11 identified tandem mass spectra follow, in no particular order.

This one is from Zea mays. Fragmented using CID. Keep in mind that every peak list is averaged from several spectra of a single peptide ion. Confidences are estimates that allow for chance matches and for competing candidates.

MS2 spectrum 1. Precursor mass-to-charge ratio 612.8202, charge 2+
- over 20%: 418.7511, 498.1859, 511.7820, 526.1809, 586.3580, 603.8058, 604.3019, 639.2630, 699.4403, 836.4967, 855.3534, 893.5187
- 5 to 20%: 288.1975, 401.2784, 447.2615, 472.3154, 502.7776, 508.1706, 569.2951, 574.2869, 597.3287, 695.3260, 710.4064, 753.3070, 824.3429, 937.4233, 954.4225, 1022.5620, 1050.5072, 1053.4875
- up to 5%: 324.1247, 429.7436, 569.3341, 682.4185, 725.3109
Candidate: SDEGHLNALLR - almost certain, 99%
Monoisotopic mass: 1223.6258 Da; Explained intensity: 88%
Peaks accounted for: [(288.20, "y2"), (324.12, "internal-EGH"), (401.28, "y3"), (418.75, "y7 2+"), (447.26, "y8 2+"), (472.32, "y4"), (498.19, "a5"), (502.78, "y9-H2O 2+"), (508.17, "b5-H2O"), (511.78, "y9 2+"), (526.18, "b5"), (569.30, "y10 2+"), (569.33, "y5-NH3"), (586.36, "y5"), (603.81, "precursor-H2O 2+"), (604.30, "precursor-NH3 2+"), (639.26, "b6"), (682.42, "y6-NH3"), (699.44, "y6"), (725.31, "a7"), (753.31, "b7"), (824.34, "b8"), (836.50, "y7"), (893.52, "y8"), (937.42, "b9"), (1022.56, "y9"), (1050.51, "b10")]

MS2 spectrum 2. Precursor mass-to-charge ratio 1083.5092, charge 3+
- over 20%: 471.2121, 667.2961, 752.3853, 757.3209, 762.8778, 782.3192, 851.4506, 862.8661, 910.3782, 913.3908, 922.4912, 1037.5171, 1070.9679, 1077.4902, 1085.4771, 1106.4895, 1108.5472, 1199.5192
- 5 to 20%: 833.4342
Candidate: QSSPAPALVADAPAFTPNPQSGSFQDPEVDAH - highly likely, 90%
Monoisotopic mass: 3247.5058 Da; Explained intensity: 93%
Peaks accounted for: [(471.21, "b5"), (667.30, "y6"), (752.39, "b8"), (757.32, "y14 2+"), (782.32, "y7"), (833.43, "b9-H2O"), (851.45, "b9"), (862.87, "y16 2+"), (910.38, "y8"), (913.39, "y17 2+"), (922.49, "b10"), (1037.52, "b11"), (1070.97, "y20 2+"), (1077.49, "precursor-H2O 3+"), (1106.49, "y21 2+"), (1108.55, "b12"), (1199.52, "y23 2+")]

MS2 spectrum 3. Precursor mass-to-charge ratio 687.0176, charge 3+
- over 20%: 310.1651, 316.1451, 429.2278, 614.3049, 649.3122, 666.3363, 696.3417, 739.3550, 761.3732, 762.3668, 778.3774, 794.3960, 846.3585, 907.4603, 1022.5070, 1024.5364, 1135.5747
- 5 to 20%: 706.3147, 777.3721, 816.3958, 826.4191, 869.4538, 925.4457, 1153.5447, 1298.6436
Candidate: SEVLGQFYLDLQNELYK - almost certain, 99%
Monoisotopic mass: 2058.0310 Da; Explained intensity: 78%
Peaks accounted for: [(310.17, "y2"), (316.15, "b3"), (429.23, "b4"), (614.30, "b6"), (649.31, "y5-NH3"), (666.34, "y5"), (761.37, "b7"), (762.37, "b7 isotope"), (777.37, "y6-NH3"), (778.38, "y12-H2O 2+"), (794.40, "y6"), (907.46, "y7"), (1022.51, "y8"), (1135.57, "y9"), (1298.64, "y10")]

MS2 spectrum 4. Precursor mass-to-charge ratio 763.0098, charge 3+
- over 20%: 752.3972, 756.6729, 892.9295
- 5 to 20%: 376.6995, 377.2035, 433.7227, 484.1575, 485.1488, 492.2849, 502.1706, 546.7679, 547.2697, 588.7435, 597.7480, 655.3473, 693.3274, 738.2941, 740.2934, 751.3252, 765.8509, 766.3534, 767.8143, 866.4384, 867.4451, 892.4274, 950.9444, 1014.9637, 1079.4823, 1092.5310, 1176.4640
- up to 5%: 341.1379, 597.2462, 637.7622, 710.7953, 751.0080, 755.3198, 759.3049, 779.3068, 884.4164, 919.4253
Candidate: Q[+0.9840]EEDPRPPEDPEN[+0.9840]PYGFLR - almost certain, 99%
Monoisotopic mass: 2286.0077 Da; Explained intensity: 49%
Peaks accounted for: [(376.70, "y6 2+"), (485.15, "b4-H2O"), (492.28, "y4"), (547.27, "y9 2+"), (588.74, "b10-H2O 2+"), (597.75, "b10 2+"), (637.76, "b11-NH3 2+"), (655.35, "y5"), (710.80, "b12 2+"), (738.29, "b6-H2O"), (752.40, "y6"), (759.30, "b13-H2O 2+"), (766.35, "y13 2+"), (867.45, "y7"), (884.42, "y15-NH3 2+"), (892.93, "y15 2+"), (1014.96, "y17 2+"), (1079.48, "b9"), (1176.46, "b10-H2O")]

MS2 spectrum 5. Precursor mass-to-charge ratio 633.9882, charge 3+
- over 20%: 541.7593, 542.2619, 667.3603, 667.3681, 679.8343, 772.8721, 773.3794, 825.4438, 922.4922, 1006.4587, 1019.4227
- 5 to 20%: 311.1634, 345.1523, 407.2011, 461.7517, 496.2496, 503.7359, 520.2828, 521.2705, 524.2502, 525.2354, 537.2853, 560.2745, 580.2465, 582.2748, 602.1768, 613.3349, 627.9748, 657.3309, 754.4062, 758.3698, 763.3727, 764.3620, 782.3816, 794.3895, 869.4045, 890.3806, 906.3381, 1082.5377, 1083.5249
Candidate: QGAVWPAALPDHPFHEK - highly likely, 90%
Monoisotopic mass: 1898.9428 Da; Explained intensity: 37%
Peaks accounted for: [(503.74, "y8 2+"), (524.25, "b5-H2O"), (525.24, "b5-NH3"), (542.26, "b5"), (560.27, "y4"), (627.97, "precursor-H2O 3+"), (657.33, "y5"), (679.83, "y12 2+"), (763.37, "b8-H2O"), (764.36, "b8-NH3"), (772.87, "y13 2+"), (773.38, "y13 2+ isotope"), (794.39, "y6"), (1006.46, "y8")]

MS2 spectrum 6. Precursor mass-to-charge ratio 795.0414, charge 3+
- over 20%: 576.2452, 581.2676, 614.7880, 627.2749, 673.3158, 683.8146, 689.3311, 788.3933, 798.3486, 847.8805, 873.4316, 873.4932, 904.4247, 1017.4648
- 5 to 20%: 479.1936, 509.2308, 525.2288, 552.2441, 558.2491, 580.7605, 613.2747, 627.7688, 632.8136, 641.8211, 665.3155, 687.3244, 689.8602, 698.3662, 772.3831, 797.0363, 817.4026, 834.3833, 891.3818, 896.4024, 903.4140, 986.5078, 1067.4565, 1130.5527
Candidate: SGNHGVPTTSEWLNDVLPSGC[+57.0215]R - highly likely, 90%
Monoisotopic mass: 2382.1023 Da; Explained intensity: 59%
Peaks accounted for: [(479.19, "y4"), (509.23, "y9 2+"), (525.23, "b11-H2O 2+"), (552.24, "b6"), (558.25, "y5-H2O"), (576.25, "y5"), (627.27, "b12 2+"), (627.77, "b12 2+ isotope"), (683.81, "b13 2+"), (689.33, "y6"), (788.39, "y7"), (798.35, "b15 2+"), (834.38, "b9-NH3"), (847.88, "b16 2+"), (903.41, "y8"), (904.42, "b17 2+"), (1017.46, "y9"), (1067.46, "b11"), (1130.55, "y10")]

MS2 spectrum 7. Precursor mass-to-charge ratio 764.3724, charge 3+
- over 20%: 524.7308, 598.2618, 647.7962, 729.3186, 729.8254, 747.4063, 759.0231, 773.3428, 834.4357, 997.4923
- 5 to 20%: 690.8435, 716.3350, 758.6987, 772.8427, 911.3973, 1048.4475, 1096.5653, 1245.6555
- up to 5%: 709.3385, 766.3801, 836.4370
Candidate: RPPC[+57.0215]PTSDHFVYSPAFLSGR - highly likely, 90%
Monoisotopic mass: 2290.0953 Da; Explained intensity: 95%
Peaks accounted for: [(524.73, "b9 2+"), (598.26, "b10 2+"), (647.80, "b11 2+"), (690.84, "y12 2+"), (709.34, "b6"), (729.32, "b12 2+"), (729.83, "b12 2+ isotope"), (747.41, "y7"), (758.70, "precursor-NH3 3+"), (759.02, "precursor-NH3 3+ isotope"), (772.84, "b13 2+"), (773.34, "b13 2+ isotope"), (834.44, "y8"), (911.40, "b8"), (997.49, "y9"), (1048.45, "b9"), (1096.57, "y10")]

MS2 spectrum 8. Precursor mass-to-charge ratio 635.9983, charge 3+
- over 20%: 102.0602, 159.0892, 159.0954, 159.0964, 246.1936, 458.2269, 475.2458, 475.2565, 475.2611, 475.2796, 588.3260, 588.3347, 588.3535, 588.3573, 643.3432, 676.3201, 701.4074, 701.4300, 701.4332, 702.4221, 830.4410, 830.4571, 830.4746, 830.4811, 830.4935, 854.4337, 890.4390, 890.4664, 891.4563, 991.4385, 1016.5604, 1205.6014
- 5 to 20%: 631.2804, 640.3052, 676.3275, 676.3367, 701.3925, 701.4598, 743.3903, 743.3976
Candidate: TIKETTSEWELLNDVK - highly likely, 90%
Monoisotopic mass: 1904.9731 Da; Explained intensity: 34%
Peaks accounted for: [(159.09, "W immonium"), (458.23, "y4-NH3"), (475.25, "y4"), (588.33, "y5"), (701.43, "y6"), (702.42, "y6 isotope"), (743.39, "b7-H2O"), (830.46, "y7"), (890.44, "b8"), (891.46, "b8 isotope"), (1016.56, "y8"), (1205.60, "b10")]

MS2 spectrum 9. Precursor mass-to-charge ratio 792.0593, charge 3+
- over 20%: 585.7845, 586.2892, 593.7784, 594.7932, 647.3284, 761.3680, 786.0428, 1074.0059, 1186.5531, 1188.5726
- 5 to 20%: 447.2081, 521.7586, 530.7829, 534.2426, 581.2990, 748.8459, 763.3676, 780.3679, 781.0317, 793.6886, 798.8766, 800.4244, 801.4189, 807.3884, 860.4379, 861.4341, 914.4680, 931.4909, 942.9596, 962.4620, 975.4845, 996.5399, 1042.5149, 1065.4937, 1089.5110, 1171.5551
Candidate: QVPIHLENQEPDNVNLSDNAK - highly likely, 90%
Monoisotopic mass: 2373.1561 Da; Explained intensity: 83%
Peaks accounted for: [(447.21, "y4"), (521.76, "b9-NH3 2+"), (534.24, "y5"), (585.78, "b10-H2O 2+"), (586.29, "b10-NH3 2+"), (593.78, "y11 2+"), (594.79, "b10 2+"), (647.33, "y6"), (748.85, "b13-H2O 2+"), (761.37, "y7"), (786.04, "precursor-H2O 3+"), (798.88, "b14-NH3 2+"), (800.42, "b7-NH3"), (807.39, "b14 2+"), (860.44, "y8"), (914.47, "b8-NH3"), (931.49, "b8"), (1042.51, "b9-NH3"), (1065.49, "y19-NH3 2+"), (1074.01, "y19 2+"), (1089.51, "y10"), (1171.56, "b10-NH3"), (1186.55, "y11"), (1188.57, "b10")]

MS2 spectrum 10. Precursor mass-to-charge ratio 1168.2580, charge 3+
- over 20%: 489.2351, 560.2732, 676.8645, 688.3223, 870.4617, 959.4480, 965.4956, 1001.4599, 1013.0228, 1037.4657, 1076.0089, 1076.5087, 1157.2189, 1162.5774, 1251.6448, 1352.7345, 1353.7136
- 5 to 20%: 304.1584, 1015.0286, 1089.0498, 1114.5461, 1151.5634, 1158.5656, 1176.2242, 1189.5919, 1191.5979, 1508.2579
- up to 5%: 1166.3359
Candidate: QLTSPETLQQLISFQQSLMSQLGQQQAGQER - highly likely, 90%
Monoisotopic mass: 3501.7522 Da; Explained intensity: 61%
Peaks accounted for: [(304.16, "y2"), (489.24, "y4"), (560.27, "y5"), (688.32, "y6"), (870.46, "b8"), (1001.46, "y9"), (1076.01, "y19 2+"), (1076.51, "y19 2+ isotope"), (1114.55, "y10"), (1162.58, "precursor-NH3 3+"), (1352.73, "b12")]

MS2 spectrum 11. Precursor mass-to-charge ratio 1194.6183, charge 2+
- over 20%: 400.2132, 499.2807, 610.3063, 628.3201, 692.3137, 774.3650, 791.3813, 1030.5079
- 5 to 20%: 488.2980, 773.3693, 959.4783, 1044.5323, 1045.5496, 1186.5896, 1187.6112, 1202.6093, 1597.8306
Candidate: SVNVVEYPAAGVSAAEENIVELK - highly likely, 90%
Monoisotopic mass: 2387.2220 Da; Explained intensity: 93%
Peaks accounted for: [(400.21, "b4"), (488.30, "y4"), (499.28, "b5"), (610.31, "b6-H2O"), (628.32, "b6"), (773.37, "b7-H2O"), (774.37, "b7-NH3"), (791.38, "b7"), (959.48, "b9"), (1030.51, "b10"), (1044.53, "y9"), (1186.59, "b12"), (1187.61, "b12 isotope"), (1202.61, "y11"), (1597.83, "y16")]